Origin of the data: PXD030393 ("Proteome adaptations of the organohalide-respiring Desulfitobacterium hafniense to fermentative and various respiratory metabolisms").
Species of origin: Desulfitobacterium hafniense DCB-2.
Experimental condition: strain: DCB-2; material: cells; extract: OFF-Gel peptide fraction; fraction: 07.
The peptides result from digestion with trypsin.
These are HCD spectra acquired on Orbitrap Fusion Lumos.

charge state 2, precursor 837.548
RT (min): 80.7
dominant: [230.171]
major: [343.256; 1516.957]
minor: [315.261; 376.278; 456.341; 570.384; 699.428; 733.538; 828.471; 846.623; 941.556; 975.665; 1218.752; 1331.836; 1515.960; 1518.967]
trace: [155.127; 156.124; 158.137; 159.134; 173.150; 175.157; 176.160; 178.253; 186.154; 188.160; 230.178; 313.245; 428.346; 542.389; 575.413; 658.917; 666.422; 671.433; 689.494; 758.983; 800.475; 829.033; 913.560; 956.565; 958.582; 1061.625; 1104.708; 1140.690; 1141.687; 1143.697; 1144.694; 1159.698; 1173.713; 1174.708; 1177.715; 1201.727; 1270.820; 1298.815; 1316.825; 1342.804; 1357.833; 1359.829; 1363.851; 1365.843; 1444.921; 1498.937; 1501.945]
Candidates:
* (tmt)-LLNEELK(tmt)K(tmt): 0.99
Modifications: a TMT 6/10/11-plex tag on the N-terminus, a TMT 6/10/11-plex tag on K7 and a TMT 6/10/11-plex tag on K8
Chemical formula: C68[13C]12H139N14[15N]3O20
Theoretical neutral mass: 1673.0696 Da
Intensity explained: 62%
Bonds covered: 7 of 7
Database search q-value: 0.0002
From protein: Beta-lactamase domain protein (Dhaf_1187, B8G130)
Organism: Desulfitobacterium hafniense
Order not fixed by the main ion series: none
Peak identities: tag ion 230.17; a1 315.26; b1 343.26; y1 376.28; a2 428.35; b2 456.34; a3 542.39; b3 570.38; y7²⁺ 666.42; a4 671.43; b4 699.43; y2 733.54; a5 800.48; b5 828.47; prec-NH3²⁺ 829.03; y3 846.62; a6 913.56; b6 941.56; y4 975.67; y5 1104.71; y6-NH3 1201.73; y6 1218.75; a7 1270.82; b7 1298.82; y7 1331.84